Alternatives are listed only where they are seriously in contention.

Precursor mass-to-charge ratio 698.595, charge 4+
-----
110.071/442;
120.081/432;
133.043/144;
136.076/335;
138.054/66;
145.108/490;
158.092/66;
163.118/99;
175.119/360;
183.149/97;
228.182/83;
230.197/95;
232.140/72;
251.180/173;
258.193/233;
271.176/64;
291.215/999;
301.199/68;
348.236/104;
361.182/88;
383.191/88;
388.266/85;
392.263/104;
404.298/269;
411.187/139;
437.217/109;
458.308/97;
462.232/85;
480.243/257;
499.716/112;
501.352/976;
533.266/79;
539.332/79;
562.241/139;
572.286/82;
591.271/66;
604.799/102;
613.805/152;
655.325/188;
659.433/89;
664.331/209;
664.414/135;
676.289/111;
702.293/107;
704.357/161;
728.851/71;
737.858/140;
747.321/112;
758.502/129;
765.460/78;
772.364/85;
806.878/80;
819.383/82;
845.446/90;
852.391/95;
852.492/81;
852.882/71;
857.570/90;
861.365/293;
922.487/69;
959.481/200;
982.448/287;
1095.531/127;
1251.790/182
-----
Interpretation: (itraq4)-IPHSHENPSTTEC(cam)SAFSTYPIK(itraq4) [very strong]
Calculated monoisotopic mass: 2790.3527 Da
Intensity explained: 58%
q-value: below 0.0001
Organism: Mus musculus
Neutral mass: 2790.351 Da
Stretches of unproven order: P2-E6, P8-S9, T10-E12, C13-F16
Assignments:
mz,ion
110.071,immonium H
120.081,immonium F
133.043,immonium C(cam)
136.076,immonium Y
145.108,cleaved tag
230.197,a1
251.180,y3++
258.193,b1
291.215,y1
404.298,y2
480.243,b7++
501.352,y3
572.286,b9++
613.805,b10-H2O++
664.331,b11-H2O++
664.414,y4
702.293,PHSHEN internal
728.851,b12-H2O++
737.858,b12++
765.460,y5
845.446,b6
852.391,b14-H2O++
852.492,y6
852.882,b14-NH3++
959.481,b7

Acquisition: In terms of species, the sample is from Mus musculus. Digest: trypsin. Spectrometer: Q Exactive.